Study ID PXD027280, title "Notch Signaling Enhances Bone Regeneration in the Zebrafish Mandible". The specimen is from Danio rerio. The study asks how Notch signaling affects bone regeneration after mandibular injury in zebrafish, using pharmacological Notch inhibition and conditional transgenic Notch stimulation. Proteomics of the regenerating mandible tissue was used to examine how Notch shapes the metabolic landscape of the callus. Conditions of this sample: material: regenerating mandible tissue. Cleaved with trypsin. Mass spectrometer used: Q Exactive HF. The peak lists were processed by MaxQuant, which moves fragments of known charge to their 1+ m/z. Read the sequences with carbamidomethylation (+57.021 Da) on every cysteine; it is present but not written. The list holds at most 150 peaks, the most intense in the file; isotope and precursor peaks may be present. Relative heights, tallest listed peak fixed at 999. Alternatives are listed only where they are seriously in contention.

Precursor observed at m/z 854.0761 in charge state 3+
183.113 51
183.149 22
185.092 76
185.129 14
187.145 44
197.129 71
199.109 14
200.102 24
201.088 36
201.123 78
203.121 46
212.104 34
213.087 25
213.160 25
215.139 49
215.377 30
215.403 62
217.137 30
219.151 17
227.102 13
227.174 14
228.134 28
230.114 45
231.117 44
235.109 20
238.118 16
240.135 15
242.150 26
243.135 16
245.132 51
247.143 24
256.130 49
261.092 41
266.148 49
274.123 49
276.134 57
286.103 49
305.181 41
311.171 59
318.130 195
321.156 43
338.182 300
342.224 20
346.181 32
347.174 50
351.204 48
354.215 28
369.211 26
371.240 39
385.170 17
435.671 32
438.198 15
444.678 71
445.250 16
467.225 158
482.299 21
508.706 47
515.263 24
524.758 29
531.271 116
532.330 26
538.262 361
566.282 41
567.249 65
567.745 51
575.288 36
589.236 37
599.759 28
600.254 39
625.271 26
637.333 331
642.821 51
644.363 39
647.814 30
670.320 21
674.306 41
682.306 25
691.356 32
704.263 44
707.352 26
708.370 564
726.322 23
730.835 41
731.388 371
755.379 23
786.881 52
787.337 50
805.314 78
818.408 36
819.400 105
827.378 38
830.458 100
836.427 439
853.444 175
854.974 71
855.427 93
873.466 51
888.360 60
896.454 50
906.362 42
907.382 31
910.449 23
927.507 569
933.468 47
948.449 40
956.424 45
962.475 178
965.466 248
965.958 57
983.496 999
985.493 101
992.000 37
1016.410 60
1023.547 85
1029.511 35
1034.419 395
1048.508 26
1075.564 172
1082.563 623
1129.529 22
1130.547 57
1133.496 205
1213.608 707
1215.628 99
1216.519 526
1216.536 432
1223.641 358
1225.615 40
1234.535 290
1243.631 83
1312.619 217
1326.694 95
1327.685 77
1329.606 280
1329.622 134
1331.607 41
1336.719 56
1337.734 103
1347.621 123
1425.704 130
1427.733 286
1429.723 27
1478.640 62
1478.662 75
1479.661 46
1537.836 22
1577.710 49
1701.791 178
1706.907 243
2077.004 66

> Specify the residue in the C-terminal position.
Arginine [R].

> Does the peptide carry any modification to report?
No, none.

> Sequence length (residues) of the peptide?
The peptide is 23 residues long.

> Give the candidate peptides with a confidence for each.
{"SSHGGYDTTQVTIMVFQAVAEYR": "almost certain, 99%"}

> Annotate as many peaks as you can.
[(338.18, "y2"), (467.23, "y3"), (538.26, "y4"), (637.33, "y5"), (708.37, "y6"), (836.43, "y7"), (983.50, "y8"), (1082.56, "y9"), (1213.61, "y10"), (1326.69, "y11"), (1427.73, "y12"), (589.24, "b6"), (704.26, "b7"), (805.31, "b8"), (906.36, "b9"), (1034.42, "b10"), (1133.50, "b11"), (567.25, "b11 2+"), (1234.54, "b12"), (1347.62, "b13"), (674.31, "b13 2+"), (1478.66, "b14"), (1577.71, "b15"), (321.16, "y2-NH3"), (818.41, "y7-H2O"), (819.40, "y7-NH3"), (888.36, "b9-H2O"), (444.68, "b9-H2O 2+"), (1016.41, "b10-H2O"), (508.71, "b10-H2O 2+"), (1216.52, "b12-H2O"), (1329.61, "b13-H2O"), (730.84, "b14-H2O 2+"), (183.11, "internal-VT-H2O"), (187.15, "internal-TI-CO"), (197.13, "internal-TI-H2O"), (200.10, "internal-QA"), (201.09, "internal-AE"), (201.12, "internal-VT"), (203.12, "internal-MV-CO"), (212.10, "internal-TQ-H2O"), (215.14, "internal-TI"), (217.14, "internal-IM-CO"), (219.15, "internal-VF-CO"), (228.13, "internal-QV"), (230.11, "internal-TQ"), (231.12, "internal-MV"), (242.15, "internal-AVA"), (245.13, "internal-IM"), (247.14, "internal-VF"), (276.13, "internal-FQ"), (318.13, "internal-DTT"), (346.18, "internal-TIM"), (347.17, "internal-FQA"), (445.25, "internal-VTIM"), (1479.66, "b14 isotope")]

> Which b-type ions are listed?
b6, b7, b8, b9, b10, b11, b12, b13, b14 and b15.

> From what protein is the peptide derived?
Complement C3 (c3a.2, Q3MU74), residues 1251 to 1273.

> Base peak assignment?
Peak m/z 983.496 -> y8: the last 8 residues (FQAVAEYR), charge 1+.